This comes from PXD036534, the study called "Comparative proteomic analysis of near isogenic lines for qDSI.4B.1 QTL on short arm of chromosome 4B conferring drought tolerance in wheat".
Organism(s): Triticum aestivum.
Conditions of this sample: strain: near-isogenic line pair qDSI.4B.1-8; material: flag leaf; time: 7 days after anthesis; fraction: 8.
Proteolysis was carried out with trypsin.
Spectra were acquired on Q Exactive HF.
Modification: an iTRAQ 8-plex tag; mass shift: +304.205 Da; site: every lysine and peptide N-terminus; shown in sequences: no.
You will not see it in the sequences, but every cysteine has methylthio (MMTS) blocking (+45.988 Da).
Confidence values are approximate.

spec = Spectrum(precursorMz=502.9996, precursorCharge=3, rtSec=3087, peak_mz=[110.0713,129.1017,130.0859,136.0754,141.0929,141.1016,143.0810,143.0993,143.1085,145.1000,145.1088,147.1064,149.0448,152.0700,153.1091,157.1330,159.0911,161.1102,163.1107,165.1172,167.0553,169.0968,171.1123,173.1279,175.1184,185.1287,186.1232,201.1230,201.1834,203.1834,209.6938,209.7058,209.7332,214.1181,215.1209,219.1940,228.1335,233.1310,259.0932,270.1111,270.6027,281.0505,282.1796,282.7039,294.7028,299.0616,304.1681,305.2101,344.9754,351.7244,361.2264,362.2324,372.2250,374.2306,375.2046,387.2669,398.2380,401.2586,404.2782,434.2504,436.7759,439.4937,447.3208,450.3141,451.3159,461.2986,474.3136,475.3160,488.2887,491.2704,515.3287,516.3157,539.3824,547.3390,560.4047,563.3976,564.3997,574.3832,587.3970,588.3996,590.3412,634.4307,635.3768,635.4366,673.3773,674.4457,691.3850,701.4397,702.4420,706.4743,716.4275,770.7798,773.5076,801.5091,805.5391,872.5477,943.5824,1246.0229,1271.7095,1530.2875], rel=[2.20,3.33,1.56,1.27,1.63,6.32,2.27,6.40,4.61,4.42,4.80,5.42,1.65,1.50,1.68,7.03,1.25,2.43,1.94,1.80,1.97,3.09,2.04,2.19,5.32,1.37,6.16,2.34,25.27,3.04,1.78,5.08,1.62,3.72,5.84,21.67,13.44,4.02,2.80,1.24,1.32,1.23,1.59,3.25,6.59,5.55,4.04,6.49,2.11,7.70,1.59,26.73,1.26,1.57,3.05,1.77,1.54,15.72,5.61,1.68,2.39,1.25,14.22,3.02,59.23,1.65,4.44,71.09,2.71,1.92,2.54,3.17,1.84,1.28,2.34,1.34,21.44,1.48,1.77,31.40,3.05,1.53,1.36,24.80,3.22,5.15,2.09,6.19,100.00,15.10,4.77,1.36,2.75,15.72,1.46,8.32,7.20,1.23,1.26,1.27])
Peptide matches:
#1 GIINVAAIK: near certain
Calculated monoisotopic mass: 1505.9755 Da
Error: +1.0 ppm
Intensity explained: 63%
Bond coverage: 8 of 8
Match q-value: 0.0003
Neutral mass: 1505.977 Da
Residues whose order the peaks leave open: none
Ions assigned:
143.0810 int(AA)
157.1330 int(AI-CO)
171.1123 int(VA)
185.1287 int(AI)
186.1232 int(NV-CO)
214.1181 int(NV)
228.1335 int(IN)
282.7039 y2++
305.2101 intact tag
362.2324 b1
398.2380 int(INVA)
447.3208 a2
451.3159 y1
475.3160 b2
560.4047 a3
564.3997 y2
588.3996 b3
635.4366 y3
674.4457 a4
702.4420 b4
706.4743 y4
801.5091 b5
805.5391 y5
872.5477 b6
943.5824 b7